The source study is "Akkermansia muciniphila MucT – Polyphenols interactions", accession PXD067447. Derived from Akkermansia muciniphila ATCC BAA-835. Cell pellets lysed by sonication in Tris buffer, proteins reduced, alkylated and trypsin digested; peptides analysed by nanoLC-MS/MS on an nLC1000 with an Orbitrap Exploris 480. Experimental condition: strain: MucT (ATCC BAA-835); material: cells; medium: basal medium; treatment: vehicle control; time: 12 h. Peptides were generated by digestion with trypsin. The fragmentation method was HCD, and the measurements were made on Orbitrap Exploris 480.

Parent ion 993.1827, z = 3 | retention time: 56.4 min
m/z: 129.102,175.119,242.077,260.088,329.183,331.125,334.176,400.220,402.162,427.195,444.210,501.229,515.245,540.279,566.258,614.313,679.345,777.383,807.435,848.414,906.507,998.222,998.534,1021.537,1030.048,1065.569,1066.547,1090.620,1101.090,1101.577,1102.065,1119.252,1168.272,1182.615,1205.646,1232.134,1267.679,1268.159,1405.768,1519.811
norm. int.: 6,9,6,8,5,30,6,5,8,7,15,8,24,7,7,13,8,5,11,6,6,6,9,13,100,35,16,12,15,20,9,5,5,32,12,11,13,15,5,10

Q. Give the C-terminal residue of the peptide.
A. Arginine, symbol R.

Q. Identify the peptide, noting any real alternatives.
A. DSGAIAVYAAPGSNAINTVDALVKLFEDR
Assignment confidence: firm, 99%
Not ruled out: none

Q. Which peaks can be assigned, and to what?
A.
y1+ 175.119
y4+ 566.258
y5+ 679.345
y6+ 807.435
y7+ 906.507
y9+ 1090.620
y10+ 1205.646
y12+ 1405.768
y13+ 1519.811
y19++ 1030.048
y20++ 1065.569
y21++ 1101.090
y22++ 1182.615
y23++ 1232.134
y24++ 1267.679
b3+ 260.088
b4+ 331.125
b5+ 444.210
b6+ 515.245
b7+ 614.313
b8+ 777.383
b9+ 848.414
y3-NH3+ 402.162
y19-NH3++ 1021.537
b3-H2O+ 242.077
internal INT 329.183
internal AVY 334.176
internal AINT 400.220
internal PGSNA 427.195
internal PGSNAI 540.279

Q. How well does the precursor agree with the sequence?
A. Calculation gives m/z 993.1804, hence an error of +2.4 ppm.

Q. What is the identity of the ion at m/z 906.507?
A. m/z 906.507, ion y7+, the last 7 residues (VKLFEDR), charge 1+.